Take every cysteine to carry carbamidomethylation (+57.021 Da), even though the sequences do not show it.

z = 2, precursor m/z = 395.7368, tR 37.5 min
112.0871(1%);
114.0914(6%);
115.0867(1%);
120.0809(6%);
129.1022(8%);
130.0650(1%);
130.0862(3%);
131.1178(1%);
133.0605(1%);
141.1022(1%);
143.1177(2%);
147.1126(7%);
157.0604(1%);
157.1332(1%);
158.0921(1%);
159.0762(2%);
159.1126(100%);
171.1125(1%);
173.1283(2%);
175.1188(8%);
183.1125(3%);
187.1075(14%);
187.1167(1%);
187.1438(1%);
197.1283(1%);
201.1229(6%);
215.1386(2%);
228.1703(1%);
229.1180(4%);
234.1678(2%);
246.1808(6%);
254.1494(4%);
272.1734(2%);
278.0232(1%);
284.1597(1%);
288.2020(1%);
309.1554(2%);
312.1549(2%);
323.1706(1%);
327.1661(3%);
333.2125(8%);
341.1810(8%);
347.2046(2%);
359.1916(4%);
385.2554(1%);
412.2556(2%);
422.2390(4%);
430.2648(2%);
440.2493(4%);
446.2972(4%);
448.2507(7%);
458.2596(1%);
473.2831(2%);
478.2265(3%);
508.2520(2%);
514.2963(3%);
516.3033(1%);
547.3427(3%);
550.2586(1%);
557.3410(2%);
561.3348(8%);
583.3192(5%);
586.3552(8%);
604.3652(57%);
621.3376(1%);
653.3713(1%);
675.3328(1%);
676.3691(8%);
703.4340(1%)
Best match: SVGTLSVK
Certainty: almost certain, 99%
Modified residues: none
Elemental formula: C34H63N9O12
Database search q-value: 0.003
Source protein: MAM and LDL-receptor class A domain-containing protein 1 (MALRD1, A0A2B4S394)
Measured neutral mass: 789.459 Da
Fragment ions: y1 +K (147.1126), y2 +V (246.1808), y3 +S (333.2125), y4 +L (446.2972), y5 +T (547.3427), y6 +G (604.3652), y7 +V (703.4340), b2 +SV (187.1075), b5 +GTL (458.2596), y1-18 (129.1022), y1-17 (130.0862), y2-18 (228.1703), y4-17^2 (215.1386), y6-18 (586.3552), b4-18 (327.1661), b5-18 (440.2493), a2 (159.1126), a5 (430.2648), int(GT) (159.0762), int(LS-28) (173.1283), int(LS-18) (183.1125), int(LS) (201.1229), int(GTLS) (359.1916)

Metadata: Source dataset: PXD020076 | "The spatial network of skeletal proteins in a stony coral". The sample was taken from Stylophora pistillata. Sample details: material: skeleton (cleaned skeletal powder); treatment: BS3 cross-linking; extract: EDTA-insoluble skeletal organic matrix. Enzyme: trypsin. Spectra were acquired on Q Exactive HF.